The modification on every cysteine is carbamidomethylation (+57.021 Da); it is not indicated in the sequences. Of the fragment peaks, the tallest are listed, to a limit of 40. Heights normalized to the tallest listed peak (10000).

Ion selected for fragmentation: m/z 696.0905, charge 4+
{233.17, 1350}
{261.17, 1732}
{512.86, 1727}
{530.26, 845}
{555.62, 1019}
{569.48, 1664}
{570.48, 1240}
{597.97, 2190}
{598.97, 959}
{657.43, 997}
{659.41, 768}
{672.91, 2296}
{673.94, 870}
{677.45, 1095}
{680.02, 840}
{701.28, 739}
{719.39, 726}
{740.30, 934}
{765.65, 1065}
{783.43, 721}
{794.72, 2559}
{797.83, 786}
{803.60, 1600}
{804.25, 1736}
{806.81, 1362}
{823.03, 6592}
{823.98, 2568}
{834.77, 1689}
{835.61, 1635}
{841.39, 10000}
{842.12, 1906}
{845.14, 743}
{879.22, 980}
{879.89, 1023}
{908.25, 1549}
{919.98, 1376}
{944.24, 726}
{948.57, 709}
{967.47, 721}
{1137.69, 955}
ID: FLINSGELAGLGWGPLWHASSDFER and a sodium ion in place of a proton (+21.982 Da), position not fixed by the fragments, very likely
Source protein: Small ribosomal subunit protein mS29 (Tb06.3A7.780, Q585C2) | Measured neutral mass: 2780.333 Da
Assigned peaks:
233.17 a2
261.17 b2
512.86 b10 2+
530.26 y13 3+
569.48 b11 2+
597.97 b12 2+
672.91 y11 2+
701.28 y12 2+
719.39 b14 2+
740.30 y6
765.65 y21 3+
783.43 b7
794.72 y13 2+
803.60 y22 3+
823.03 y14 2+
841.39 y23 3+
879.89 y15 2+
908.25 y16 2+
948.57 y8
967.47 b9
1137.69 b11

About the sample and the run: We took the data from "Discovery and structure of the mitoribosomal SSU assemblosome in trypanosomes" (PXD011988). Sample source (organism): Trypanosoma brucei brucei TREU927. Conditions of this sample: strain: TREU927; material: affinity-purified mitoribosomal small subunit assembly intermediate. Enzyme: trypsin. MS used: LTQ Orbitrap Elite. Low-resolution MS/MS; allow 0.5 m/z on fragment masses.